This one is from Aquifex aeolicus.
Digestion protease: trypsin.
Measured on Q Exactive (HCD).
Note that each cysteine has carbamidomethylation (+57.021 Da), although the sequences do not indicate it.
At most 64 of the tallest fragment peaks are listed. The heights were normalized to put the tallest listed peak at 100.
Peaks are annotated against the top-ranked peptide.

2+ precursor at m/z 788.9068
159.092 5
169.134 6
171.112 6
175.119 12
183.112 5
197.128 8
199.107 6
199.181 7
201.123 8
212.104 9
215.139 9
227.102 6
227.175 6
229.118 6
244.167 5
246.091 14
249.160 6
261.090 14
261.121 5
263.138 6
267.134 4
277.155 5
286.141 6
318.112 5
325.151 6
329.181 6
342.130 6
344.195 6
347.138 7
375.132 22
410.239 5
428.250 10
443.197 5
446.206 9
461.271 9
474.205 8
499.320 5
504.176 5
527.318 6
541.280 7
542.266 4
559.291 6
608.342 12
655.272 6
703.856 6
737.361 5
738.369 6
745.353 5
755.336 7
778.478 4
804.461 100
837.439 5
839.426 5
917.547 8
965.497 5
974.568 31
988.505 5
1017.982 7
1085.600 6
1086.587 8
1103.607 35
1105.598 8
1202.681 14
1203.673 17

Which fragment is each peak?
y4 = 461.27 | y5 = 608.34 | y7 = 804.46 | y8 = 917.55 | y9 = 974.57 | y10 = 1103.61 | y11 = 1202.68 | b3 = 246.09 | b4 = 375.13 | b5 = 474.21 | y10-H2O = 1085.60 | y10-NH3 = 1086.59 | b8-H2O = 755.34 | a4 = 347.14 | a5 = 446.21 | int PV-CO = 169.13 | int GI = 171.11 | int TV-H2O = 183.11 | int PV = 197.13 | int TV = 201.12 | int EV = 229.12 | int ME = 261.09 | int VEG = 286.14 | int GME = 318.11 | int PVF = 344.20 | int PVFNT = 559.29

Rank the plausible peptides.
GGMEVEGIPVFNTVK
Confidence: almost certain

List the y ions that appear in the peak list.
y4, y5, y7, y8, y9, y10 and y11.